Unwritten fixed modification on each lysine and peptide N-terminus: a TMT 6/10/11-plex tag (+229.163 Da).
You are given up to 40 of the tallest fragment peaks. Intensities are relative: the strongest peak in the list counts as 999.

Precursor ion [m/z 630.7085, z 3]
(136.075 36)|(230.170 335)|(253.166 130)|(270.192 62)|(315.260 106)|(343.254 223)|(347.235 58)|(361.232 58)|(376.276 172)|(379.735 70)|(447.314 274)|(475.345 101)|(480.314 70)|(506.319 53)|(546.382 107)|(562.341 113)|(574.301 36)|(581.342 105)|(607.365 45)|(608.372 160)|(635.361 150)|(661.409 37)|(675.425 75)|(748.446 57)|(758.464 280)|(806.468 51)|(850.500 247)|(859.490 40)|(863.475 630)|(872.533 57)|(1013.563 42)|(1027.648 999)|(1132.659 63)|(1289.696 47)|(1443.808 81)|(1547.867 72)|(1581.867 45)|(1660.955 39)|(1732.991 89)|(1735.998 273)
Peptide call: IYELDLRPVDAK (secure)
Modified residues: only the fixed ones; Formula: C81[13C]8H146N18[15N]2O24; Explained intensity: 68%; Bond coverage: 10 of 11; Taxon: Canis lupus; Precursor neutral mass: 1889.104 Da; Stretches of unproven order: L6-R7
Interpreted peaks:
- Y immonium, 136.075
- cleaved tag, 230.170
- internal LR, 270.192
- a1, 315.260
- b1, 343.254
- y1, 376.276
- y5(2+), 379.735
- y2, 447.314
- b2, 506.319
- y3, 562.341
- a3, 607.365
- b3, 635.361
- y4, 661.409
- b4, 748.446
- y5, 758.464
- b5, 863.475
- y7, 1027.648
- b7, 1132.659
- b10, 1443.808
- y11, 1547.867

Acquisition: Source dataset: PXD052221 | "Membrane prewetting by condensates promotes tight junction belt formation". The sample was prepared from Canis lupus familiaris. Conditions of this sample: strain: MDCK-II. For digestion, trypsin was used. Spectra were acquired on Orbitrap Fusion Lumos.